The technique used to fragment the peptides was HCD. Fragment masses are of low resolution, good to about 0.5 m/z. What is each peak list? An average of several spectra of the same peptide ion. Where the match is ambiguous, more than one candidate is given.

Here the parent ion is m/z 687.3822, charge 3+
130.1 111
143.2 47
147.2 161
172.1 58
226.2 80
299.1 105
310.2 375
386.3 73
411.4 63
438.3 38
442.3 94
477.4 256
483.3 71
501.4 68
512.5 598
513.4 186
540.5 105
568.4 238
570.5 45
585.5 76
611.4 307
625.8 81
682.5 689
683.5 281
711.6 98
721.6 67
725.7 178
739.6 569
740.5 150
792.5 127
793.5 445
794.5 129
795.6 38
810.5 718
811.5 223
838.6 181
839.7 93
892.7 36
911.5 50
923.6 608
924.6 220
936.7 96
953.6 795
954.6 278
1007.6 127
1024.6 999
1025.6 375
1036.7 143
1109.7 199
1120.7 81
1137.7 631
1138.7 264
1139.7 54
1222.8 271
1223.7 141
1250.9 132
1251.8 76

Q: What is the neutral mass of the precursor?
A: The neutral mass is 2059.125 Da, from (m/z − 1.00728) × 3.

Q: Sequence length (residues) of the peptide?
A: It contains 19 residues.

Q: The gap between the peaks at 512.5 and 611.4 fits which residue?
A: With a residue mass of 99.1, valine (V) matches the gap of 98.9.

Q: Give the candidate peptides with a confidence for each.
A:
#1 RLGQINGVDALLQAVAMYK (99%)

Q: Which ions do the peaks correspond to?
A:
* 130.1 = y1-NH3+
* 147.2 = y1+
* 310.2 = y2+
* 438.3 = b4-NH3+
* 477.4 = b9++
* 512.5 = y4+
* 513.4 = y4+ 13C
* 540.5 = a5+
* 568.4 = b5+
* 611.4 = y5+
* 625.8 = b12++
* 682.5 = y6+ or b6+
* 711.6 = a7+
* 721.6 = b7-H2O+
* 725.7 = b14++
* 739.6 = b7+
* 740.5 = b7+ 13C
* 792.5 = y7-H2O+
* 793.5 = y7-NH3+
* 794.5 = y7-NH3+ 13C
* 810.5 = y7+ or b16++
* 838.6 = b8+
* 839.7 = b8+ 13C
* 923.6 = y8+
* 924.6 = y8+ 13C
* 953.6 = b9+
* 954.6 = b9+ 13C
* 1007.6 = b10-NH3+
* 1024.6 = b10+
* 1025.6 = b10+ 13C
* 1036.7 = y9+
* 1137.7 = b11+
* 1138.7 = b11+ 13C
* 1222.8 = y11+
* 1223.7 = y11+ 13C
* 1250.9 = b12+
* 1251.8 = b12+ 13C

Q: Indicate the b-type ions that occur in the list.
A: b5, b7, b8, b9, b10, b11, b12 and b14.

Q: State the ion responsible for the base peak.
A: m/z 1024.6 is b10+: the first 10 residues (RLGQINGVDA), charge 1+.

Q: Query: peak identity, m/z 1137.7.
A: For m/z 1137.7, the assignment is b11+: the first 11 residues (RLGQINGVDAL), charge 1+.